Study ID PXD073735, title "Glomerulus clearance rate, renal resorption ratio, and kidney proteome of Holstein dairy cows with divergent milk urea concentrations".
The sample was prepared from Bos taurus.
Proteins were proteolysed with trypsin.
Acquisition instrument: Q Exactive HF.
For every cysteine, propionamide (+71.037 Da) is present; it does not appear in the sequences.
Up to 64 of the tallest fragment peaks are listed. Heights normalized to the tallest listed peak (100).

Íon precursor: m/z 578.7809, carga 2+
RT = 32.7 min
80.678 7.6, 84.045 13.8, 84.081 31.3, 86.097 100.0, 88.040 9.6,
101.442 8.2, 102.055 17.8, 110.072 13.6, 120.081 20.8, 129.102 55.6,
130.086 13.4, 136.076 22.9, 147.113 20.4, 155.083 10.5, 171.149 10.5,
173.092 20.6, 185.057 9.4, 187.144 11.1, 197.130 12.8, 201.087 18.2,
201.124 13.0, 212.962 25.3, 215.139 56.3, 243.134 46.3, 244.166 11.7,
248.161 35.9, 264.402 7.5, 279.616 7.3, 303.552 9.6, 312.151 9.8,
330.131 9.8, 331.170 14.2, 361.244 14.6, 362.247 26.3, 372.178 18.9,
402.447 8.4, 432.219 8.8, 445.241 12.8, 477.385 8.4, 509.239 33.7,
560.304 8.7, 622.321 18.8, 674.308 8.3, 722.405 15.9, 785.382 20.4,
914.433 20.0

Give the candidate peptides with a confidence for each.
#1 LEEYLGSM(+15.99)AK (99%)

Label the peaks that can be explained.
- 84.045: imm(E-H2O)
- 84.081: imm(K-NH3)
- 86.097: imm(L/I)
- 102.055: imm(E)
- 129.102: y1-H2O
- 130.086: y1-NH3
- 136.076: imm(Y)
- 147.113: y1
- 201.124: y2-NH3
- 215.139: a2
- 243.134: b2
- 372.178: b3
- 445.241: y5-CH4SO
- 509.239: y5
- 622.321: y6
- 785.382: y7
- 914.433: y8

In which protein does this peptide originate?
Exocyst complex component 7 (EXOC7, A0A3Q1MNT5), residues 174 to 183.

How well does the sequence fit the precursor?
The theoretical m/z is 578.7814, which gives an error of -0.8 ppm.

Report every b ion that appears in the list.
b2 and b3.

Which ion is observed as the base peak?
The peak at m/z 86.097 comes from imm(L/I), that is, the immonium ion of leucine or isoleucine.